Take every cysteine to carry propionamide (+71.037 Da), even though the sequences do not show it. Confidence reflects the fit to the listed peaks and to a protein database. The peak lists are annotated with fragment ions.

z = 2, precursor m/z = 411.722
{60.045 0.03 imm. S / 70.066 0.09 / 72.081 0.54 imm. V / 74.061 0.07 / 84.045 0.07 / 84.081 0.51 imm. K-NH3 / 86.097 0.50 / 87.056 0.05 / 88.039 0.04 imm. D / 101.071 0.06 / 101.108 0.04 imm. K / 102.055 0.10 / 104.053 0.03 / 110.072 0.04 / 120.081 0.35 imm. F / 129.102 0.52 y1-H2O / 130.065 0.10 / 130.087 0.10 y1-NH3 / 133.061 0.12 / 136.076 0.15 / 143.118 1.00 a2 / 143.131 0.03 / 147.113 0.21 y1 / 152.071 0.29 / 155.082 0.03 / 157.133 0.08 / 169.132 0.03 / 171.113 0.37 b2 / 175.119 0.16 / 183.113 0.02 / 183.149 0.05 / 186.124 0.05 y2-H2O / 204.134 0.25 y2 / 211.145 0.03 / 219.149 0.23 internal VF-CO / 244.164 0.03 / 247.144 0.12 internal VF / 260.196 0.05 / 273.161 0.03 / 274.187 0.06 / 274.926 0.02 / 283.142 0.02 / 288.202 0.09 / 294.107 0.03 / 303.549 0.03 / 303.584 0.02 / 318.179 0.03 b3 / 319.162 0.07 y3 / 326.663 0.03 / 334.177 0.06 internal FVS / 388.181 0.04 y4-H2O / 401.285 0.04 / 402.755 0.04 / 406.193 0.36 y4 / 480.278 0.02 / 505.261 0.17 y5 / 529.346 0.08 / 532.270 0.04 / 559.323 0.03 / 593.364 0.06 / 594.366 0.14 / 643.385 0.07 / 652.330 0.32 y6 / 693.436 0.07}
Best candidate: AVFVSDGK (prob. 0.99)
Mods: none
Formula: C37H59N9O12
Calculated monoisotopic mass: 821.4283 Da
Share of listed intensity explained: 63%
Backbone bonds with an ion: 6 of 7
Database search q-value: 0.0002
Source protein: Coronin-1A (CORO1A, Q92176)
Taxon: Bos taurus

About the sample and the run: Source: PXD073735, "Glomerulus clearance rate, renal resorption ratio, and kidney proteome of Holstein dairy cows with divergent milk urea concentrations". Sample source (organism): Bos taurus. Sample details: strain: German Holstein; material: kidney cortex and medulla; medium: total mixed ration, 15% crude protein. Proteolytic enzyme: trypsin. Tandem mass spectra were obtained on Q Exactive HF.